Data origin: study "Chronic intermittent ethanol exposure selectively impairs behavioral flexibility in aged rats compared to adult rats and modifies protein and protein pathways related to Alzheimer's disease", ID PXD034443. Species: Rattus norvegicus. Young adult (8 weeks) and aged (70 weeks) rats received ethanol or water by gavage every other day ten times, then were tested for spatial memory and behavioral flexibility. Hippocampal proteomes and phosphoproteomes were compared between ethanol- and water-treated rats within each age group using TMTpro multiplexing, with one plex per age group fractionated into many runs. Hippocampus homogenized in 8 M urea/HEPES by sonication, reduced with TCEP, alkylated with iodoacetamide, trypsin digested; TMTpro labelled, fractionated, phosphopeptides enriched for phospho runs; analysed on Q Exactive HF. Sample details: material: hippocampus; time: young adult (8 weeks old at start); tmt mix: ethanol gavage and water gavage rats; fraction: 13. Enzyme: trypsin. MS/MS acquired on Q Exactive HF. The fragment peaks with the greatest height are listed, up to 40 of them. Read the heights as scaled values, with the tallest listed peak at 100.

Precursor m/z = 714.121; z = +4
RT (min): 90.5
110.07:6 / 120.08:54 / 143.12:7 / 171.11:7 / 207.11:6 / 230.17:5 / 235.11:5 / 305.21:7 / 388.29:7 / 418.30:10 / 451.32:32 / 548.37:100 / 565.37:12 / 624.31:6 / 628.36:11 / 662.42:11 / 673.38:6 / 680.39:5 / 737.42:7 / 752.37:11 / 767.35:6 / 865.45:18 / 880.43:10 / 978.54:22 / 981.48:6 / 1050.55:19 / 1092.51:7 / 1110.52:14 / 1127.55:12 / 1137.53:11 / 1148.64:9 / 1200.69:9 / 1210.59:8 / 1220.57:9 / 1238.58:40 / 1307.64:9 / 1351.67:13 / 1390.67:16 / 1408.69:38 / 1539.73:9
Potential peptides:
1. TPGTWSHITEQIGMFSFTGLNPK[+304.2071] - almost certain, 99%
Modifications: a TMTpro tag on K23 | Theoretical neutral mass: 2852.4492 Da | Backbone bonds with an ion: 11 of 22 | Taxon: Rattus norvegicus | Residues whose order the peaks leave open: T1-H7, F15-L20
Peak assignments:
| m/z | ion |
|---|---|
| 451.32 | y1 |
| 548.37 | y2 |
| 662.42 | y3 |
| 767.35 | b7 |
| 880.43 | b8 |
| 981.48 | b9 |
| 1110.52 | b10 |
| 1238.58 | b11 |
| 1351.67 | b12 |
| 1408.69 | b13 |
| 1539.73 | b14 |
| 1092.51 | b10-H2O |
| 1220.57 | b11-H2O |
| 1390.67 | b13-H2O |
| 171.11 | a2 |
| 1210.59 | a11 |
| 207.11 | int FS-CO |
| 235.11 | int FS |
| 110.07 | Imm-H |
| 120.08 | Imm-F |
| 305.21 | cleaved tag |